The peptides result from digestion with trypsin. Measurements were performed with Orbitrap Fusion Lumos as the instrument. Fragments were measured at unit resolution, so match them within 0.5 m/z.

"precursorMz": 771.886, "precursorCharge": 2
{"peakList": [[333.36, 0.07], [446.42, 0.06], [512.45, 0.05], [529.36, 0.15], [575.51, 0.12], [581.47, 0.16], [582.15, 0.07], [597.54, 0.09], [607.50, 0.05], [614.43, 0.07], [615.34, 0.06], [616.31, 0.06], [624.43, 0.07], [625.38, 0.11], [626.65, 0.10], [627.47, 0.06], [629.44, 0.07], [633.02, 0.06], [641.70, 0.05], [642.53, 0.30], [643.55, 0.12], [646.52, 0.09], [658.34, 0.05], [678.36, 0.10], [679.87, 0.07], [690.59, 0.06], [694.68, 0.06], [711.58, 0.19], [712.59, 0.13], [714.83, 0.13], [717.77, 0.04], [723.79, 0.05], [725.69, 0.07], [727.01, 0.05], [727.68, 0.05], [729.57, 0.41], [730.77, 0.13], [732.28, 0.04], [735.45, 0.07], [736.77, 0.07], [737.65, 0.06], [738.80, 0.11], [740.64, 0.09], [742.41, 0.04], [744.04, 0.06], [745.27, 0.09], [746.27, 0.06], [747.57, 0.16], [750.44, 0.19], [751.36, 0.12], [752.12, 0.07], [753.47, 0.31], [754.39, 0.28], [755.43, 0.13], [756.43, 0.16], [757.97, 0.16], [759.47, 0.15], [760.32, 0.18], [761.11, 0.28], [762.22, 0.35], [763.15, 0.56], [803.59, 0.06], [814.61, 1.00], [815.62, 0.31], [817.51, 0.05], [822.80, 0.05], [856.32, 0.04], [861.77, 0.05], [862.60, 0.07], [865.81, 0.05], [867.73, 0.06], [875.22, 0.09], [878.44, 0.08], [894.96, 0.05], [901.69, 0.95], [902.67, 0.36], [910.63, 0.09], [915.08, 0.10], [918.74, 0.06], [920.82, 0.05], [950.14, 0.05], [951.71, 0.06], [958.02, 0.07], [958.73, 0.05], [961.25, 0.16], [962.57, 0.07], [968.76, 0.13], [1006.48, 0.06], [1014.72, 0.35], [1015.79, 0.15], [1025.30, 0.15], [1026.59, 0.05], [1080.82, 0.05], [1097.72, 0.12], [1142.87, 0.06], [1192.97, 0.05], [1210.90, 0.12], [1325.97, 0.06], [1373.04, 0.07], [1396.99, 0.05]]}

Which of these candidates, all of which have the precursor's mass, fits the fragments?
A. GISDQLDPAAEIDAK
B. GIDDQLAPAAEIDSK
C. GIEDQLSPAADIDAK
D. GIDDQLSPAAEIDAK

Candidate D.

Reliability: 99%
Annotation: 814.61 -> y8; 901.69 -> y9; 763.15 -> parent-H2O++; 729.57 -> b7; 902.67 -> y9 13C; 1014.72 -> y10; 815.62 -> y8 13C; 642.53 -> b6; 711.58 -> b7-H2O; 529.36 -> b5; 1015.79 -> y10 13C; 730.77 -> b7 13C; 968.76 -> b10; 575.51 -> y5; 1097.72 -> b11; 643.55 -> b6 13C; 1210.90 -> b12; 625.38 -> b6-NH3; 646.52 -> y6; 624.43 -> b6-H2O; 614.43 -> a6; 333.36 -> y3; 446.42 -> y4; 1142.87 -> y11; 951.71 -> b10-NH3; 512.45 -> b5-NH3